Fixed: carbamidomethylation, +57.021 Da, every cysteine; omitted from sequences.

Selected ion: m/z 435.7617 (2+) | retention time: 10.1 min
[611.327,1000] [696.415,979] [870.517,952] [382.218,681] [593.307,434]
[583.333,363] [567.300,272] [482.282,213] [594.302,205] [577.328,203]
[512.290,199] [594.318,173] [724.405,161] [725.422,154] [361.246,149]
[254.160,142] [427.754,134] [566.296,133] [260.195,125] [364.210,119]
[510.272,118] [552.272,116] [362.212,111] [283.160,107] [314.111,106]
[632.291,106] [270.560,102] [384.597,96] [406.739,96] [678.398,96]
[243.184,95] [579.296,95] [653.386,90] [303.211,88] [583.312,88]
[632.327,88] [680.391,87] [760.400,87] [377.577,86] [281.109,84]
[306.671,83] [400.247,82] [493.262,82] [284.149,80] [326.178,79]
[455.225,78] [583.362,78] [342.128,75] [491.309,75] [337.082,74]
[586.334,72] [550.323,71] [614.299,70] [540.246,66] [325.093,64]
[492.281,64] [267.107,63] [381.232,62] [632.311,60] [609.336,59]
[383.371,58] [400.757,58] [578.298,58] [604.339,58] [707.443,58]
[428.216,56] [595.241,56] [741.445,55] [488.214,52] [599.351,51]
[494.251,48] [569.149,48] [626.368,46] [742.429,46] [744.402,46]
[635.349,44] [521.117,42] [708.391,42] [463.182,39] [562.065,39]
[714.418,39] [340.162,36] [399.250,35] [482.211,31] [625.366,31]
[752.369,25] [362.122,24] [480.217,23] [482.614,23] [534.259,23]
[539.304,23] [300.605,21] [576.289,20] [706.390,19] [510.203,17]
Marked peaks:
mz,ion
260.195,y2
361.246,y3
714.418,y6
254.160,b2
382.218,b3
510.272,b4
611.327,b5
724.405,b6
599.351,y5-H2O
696.415,y6-H2O
364.210,b3-H2O
593.307,b5-H2O
594.302,b5-NH3
706.390,b6-H2O
482.282,a4
455.225,internal-PQQT
Best match: RPQQTLK 0.95
Modifications: none | Precursor error: +0.6 ppm | Protein match: Translocation and assembly module subunit TamA (CCNA_01675, A0A0H3C7Z3) | Precursor neutral mass: 869.509 Da

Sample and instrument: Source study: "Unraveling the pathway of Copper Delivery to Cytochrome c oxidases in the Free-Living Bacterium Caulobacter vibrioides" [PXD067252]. Material from Caulobacter vibrioides NA1000 was analysed. Sample conditions: strain: NA1000; material: whole cells. Digested with trypsin. Measured on timsTOF Pro.